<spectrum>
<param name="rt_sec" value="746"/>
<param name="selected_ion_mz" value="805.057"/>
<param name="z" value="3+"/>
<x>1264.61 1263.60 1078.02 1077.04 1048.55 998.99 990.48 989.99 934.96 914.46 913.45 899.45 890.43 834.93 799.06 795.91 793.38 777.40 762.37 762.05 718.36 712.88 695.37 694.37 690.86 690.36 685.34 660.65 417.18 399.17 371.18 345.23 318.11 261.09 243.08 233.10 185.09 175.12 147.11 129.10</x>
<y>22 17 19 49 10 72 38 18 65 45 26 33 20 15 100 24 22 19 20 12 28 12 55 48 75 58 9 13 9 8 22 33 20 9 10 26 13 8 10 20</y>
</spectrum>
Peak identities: y1 (147.11); y10 (890.43); y14(2+) (712.88); y15(2+) (777.40); y16(2+) (834.93); y17(2+) (899.45); y18(2+) (934.96); y19(2+) (998.99); y21(2+) (1077.04); y21(3+) (718.36); b2 (261.09); b3 (318.11); b4 (417.18); b13(2+) (762.37); y1-H2O (129.10); y19-H2O(2+) (989.99); y19-NH3(2+) (990.48); b2-H2O (243.08); b4-H2O (399.17); a2 (233.10); p-H2O(3+) (799.06)
Best hit: EMGVQAEDEHRKLGEEAAASGAK
Certainty: 90%
Mods: none
Backbone bonds with an ion: 10 of 22
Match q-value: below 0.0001
Protein: UDP-N-acetylmuramoyl-tripeptide--D-alanyl-D-alanine ligase (murF, A0A4V0YQL1)

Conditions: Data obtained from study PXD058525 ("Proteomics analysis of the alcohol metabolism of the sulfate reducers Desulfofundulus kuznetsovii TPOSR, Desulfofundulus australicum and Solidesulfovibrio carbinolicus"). The sample: material: cells; genotype: wild type; treatment: electron donor: ethanol; dose: 20 mM; medium: sulfate basal medium with cobalt and vitamin B12; time: mid-exponential phase. Digest: trypsin. The spectra come from Orbitrap Exploris 480, and fragmentation was by HCD.